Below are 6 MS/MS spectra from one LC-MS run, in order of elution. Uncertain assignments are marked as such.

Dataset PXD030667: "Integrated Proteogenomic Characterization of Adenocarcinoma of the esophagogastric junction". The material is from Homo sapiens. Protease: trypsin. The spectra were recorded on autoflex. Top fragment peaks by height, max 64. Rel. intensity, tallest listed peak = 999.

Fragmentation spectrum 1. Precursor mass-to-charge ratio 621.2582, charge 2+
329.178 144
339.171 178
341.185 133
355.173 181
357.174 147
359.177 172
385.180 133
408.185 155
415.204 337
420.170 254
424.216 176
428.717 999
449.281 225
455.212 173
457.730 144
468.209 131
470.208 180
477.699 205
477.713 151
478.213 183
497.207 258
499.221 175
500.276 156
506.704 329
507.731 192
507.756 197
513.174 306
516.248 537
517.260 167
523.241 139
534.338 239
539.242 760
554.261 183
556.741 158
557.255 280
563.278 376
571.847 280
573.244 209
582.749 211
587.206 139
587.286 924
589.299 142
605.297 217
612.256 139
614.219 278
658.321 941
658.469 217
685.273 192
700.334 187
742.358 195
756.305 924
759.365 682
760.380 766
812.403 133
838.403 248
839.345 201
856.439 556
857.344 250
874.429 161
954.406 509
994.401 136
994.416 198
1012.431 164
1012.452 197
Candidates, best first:
- (+42.01)-STGPTAATGS(+79.97)NR [98%]
Precursor error: -5.4 ppm
Fragment ions:
- internal TGPT, 357.174
- y4-H3PO4, 415.204
- y8-H2O(2+), 420.170
- y9-H3PO4(2+), 428.717
- b5-H2O, 468.209
- y9(2+), 477.699
- y10-H2O(2+), 497.207
- y11-H3PO4(2+), 507.756
- y4, 513.174
- y5-H3PO4, 516.248
- b6-H2O, 539.242
- y11(2+), 556.741
- b6, 557.255
- y6-H3PO4, 587.286
- precursor-H2O(2+), 612.256
- y5, 614.219
- y7-H3PO4, 658.321
- y6, 685.273
- y7, 756.305
- y8-H3PO4, 759.365
- y8-H2O, 839.345
- y9-H3PO4, 856.439
- y8, 857.344
- y9, 954.406
- y10-NH3, 994.401

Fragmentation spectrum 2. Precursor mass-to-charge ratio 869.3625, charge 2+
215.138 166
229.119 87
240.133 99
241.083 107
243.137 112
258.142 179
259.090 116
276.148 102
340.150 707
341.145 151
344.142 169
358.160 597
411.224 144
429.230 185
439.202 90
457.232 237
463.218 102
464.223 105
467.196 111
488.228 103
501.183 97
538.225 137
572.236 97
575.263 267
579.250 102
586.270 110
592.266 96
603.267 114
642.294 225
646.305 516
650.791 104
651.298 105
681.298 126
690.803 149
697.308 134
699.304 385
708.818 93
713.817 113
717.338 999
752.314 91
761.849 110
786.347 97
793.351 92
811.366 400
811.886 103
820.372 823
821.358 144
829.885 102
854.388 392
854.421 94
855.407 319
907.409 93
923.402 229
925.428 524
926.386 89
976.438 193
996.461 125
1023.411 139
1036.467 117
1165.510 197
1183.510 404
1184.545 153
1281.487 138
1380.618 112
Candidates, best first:
- ELDVEEAHAAS(+79.97)TEEK [50%]
- ELDVEEAHAAST(+79.97)EEK [50%]
Fragment ions (top candidate):
- a2, 215.138
- internal LD, 229.119
- internal EE-H2O, 241.083
- b2, 243.137
- y2-H2O, 258.142
- internal EE, 259.090
- b3-H2O, 340.150
- internal DVE, 344.142
- b3, 358.160
- a4, 429.230
- b4, 457.232
- y9-H3PO4(2+), 463.218
- y4-H2O, 488.228
- y5-H3PO4, 575.263
- b5, 586.270
- y11-H3PO4(2+), 592.266
- y6-H3PO4, 646.305
- b6-H2O, 697.308
- y13-H3PO4(2+), 699.304
- y7-H3PO4, 717.338
- b7, 786.347
- precursor-H3PO4(2+), 820.372
- y8-H3PO4, 854.388
- b8, 923.402
- y9-H3PO4, 925.428
- b9-H2O, 976.438
- y9, 1023.411
- y11-H3PO4, 1183.510
- y11, 1281.487

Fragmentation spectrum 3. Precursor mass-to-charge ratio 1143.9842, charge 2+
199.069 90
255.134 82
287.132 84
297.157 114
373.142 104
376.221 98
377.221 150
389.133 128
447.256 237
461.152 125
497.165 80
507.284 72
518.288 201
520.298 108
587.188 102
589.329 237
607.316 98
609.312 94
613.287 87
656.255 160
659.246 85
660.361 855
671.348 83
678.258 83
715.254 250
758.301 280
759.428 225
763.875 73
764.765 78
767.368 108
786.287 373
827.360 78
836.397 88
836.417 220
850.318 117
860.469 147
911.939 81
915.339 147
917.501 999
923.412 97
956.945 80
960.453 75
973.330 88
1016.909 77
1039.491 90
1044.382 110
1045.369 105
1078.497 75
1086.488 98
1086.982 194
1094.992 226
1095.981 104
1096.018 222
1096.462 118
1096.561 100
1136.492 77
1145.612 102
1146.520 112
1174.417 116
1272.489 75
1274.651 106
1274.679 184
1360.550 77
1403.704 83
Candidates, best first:
- GDSEEAS(+79.97)GAEEEVGTVAAAATAGK [95%]
Precursor error: +0.1 ppm
Fragment ions:
- y4, 376.221
- b4, 389.133
- y5, 447.256
- internal DSEE, 461.152
- y6, 518.288
- y7, 589.329
- y8, 660.361
- b8-H3PO4, 715.254
- y9, 759.428
- b9-H3PO4, 786.287
- y19-H3PO4(2+), 836.417
- y10, 860.469
- b10-H3PO4, 915.339
- y11, 917.501
- b11-H3PO4, 1044.382
- precursor-H3PO4(2+), 1094.992
- y13, 1145.612
- b13-H3PO4, 1272.489
- y14, 1274.651
- y15, 1403.704

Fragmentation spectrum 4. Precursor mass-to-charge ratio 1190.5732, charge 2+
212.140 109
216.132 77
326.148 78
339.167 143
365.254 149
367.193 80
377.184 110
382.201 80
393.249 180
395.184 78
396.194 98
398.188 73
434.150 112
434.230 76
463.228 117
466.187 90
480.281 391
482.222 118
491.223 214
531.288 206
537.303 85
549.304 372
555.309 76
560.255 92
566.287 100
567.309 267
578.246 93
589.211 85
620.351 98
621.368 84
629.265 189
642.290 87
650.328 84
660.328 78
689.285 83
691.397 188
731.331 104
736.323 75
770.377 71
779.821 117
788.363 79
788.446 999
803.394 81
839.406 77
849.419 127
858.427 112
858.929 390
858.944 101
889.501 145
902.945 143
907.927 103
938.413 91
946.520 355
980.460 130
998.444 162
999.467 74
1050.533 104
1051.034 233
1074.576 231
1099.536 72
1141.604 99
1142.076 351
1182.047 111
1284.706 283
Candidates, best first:
- IS(+79.97)PLSSPC(+57.02)SSPLQGTPASSLVSK [95%]
Precursor error: -3.1 ppm
Fragment ions:
- y2-H2O, 216.132
- b4-H3PO4, 393.249
- a4, 463.228
- b5-H3PO4, 480.281
- b4, 491.223
- internal PASSLV, 555.309
- b5-H2O, 560.255
- b6-H3PO4, 567.309
- y6, 620.351
- internal PLSSPC(+57.02), 642.290
- y7, 691.397
- y8, 788.446
- y17-H2O(2+), 849.419
- y17(2+), 858.427
- y9, 889.501
- y10, 946.520
- b10-H3PO4, 998.444
- y21(2+), 1050.533
- y21(2+) isotope, 1051.034
- y11, 1074.576
- precursor-H3PO4(2+), 1141.604
- precursor-NH3(2+), 1182.047
- y13, 1284.706

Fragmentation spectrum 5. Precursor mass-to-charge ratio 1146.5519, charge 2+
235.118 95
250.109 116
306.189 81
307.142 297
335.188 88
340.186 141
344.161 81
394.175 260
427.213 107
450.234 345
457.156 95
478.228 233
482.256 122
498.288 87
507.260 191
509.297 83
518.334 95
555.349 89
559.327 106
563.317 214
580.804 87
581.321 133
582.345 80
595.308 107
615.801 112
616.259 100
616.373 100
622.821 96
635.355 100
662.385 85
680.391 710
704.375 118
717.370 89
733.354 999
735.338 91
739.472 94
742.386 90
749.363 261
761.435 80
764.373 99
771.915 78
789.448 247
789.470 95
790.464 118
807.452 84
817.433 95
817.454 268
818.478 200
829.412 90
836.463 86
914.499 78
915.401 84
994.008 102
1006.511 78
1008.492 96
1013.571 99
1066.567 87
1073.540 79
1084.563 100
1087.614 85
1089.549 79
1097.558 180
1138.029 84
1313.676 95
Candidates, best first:
- LS(+79.97)PTSLVHPVM(+15.99)STLPELSC(+57.02)K [95%]
Precursor error: -2.2 ppm
Fragment ions:
- internal HP, 235.118
- y2, 307.142
- internal LPE, 340.186
- internal PVM(+15.99), 344.161
- y3, 394.175
- internal PTSLV, 498.288
- y4, 507.260
- b11-H3PO4(2+), 580.804
- internal PTSLVH, 635.355
- b7-H3PO4, 680.391
- y6, 733.354
- y13-NH3(2+), 749.363
- b8-H3PO4, 817.454
- y7-NH3, 829.412
- y18(2+), 1006.511
- b10-H3PO4, 1013.571
- precursor-H3PO4(2+), 1097.558
- y12-CH4SO, 1313.676

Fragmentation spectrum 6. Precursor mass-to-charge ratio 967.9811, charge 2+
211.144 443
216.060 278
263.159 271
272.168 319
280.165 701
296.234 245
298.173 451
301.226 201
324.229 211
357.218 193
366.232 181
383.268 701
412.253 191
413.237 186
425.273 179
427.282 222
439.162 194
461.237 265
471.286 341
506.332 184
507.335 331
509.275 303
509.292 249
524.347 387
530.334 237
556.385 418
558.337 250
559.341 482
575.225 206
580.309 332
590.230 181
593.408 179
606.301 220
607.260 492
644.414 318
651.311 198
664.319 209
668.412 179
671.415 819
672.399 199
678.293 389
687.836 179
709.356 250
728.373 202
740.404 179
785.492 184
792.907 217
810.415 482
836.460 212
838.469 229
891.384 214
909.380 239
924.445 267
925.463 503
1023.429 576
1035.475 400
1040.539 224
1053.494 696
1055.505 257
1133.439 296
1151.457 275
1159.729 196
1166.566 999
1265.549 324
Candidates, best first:
- LSPLLFLENTEAPAS(+79.97)PR [99%]
Precursor error: -3.8 ppm
Fragment ions:
- y2, 272.168
- b3-H2O, 280.165
- b3, 298.173
- y3, 439.162
- b5-H2O, 506.332
- y5-H3PO4, 509.275
- b5, 524.347
- y6-H3PO4, 580.309
- y5-NH3, 590.230
- y5, 607.260
- b6, 671.415
- y6, 678.293
- y7-H3PO4, 709.356
- y8-H3PO4, 810.415
- y9-H3PO4, 924.445
- y10-H3PO4, 1053.494
- y10-H2O, 1133.439
- y10, 1151.457
- y11-H3PO4, 1166.566